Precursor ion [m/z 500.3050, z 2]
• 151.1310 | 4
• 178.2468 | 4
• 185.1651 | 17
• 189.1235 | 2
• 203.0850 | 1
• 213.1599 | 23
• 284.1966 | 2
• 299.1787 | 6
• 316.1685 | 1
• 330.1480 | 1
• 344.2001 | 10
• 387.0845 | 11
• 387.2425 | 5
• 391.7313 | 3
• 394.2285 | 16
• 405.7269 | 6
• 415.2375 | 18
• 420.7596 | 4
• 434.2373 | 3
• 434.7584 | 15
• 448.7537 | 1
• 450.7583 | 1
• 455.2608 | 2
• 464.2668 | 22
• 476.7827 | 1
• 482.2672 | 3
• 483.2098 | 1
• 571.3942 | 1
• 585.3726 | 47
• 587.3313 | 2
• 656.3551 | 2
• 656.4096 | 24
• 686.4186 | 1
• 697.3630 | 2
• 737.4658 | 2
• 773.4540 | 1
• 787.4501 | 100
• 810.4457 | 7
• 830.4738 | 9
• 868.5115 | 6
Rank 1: LVMAPRTVL (0.99)
PTMs: none
Theoretical neutral mass: 998.5947 Da
Intensity explained: 73%
Backbone bonds with an ion: 4 of 8
Peak annotations: 787.45 [y7], 585.37 [y5], 656.41 [y6], 213.16 [b2], 415.24 [b4], 185.17 [a2], 394.23 [y7 2+], 434.76 [b8 2+], 344.20 [b3], 868.51 [b8], 387.24 [a4], 203.09 [int(MA)]

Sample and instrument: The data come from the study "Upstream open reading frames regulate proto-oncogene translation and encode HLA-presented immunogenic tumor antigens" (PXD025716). Organism(s): Homo sapiens. The sample: material: CD34-enriched hematopoietic progenitor cells from mobilized blood; clinical group: benign (no hematological malignancy); extract: HLA class I peptides (W6/32 immunoaffinity); method: nano-LC-MS/MS, Orbitrap Fusion Lumos, CID, positive. The spectra come from peptides that were not subjected to protease digestion. Fragmentation was done with CID.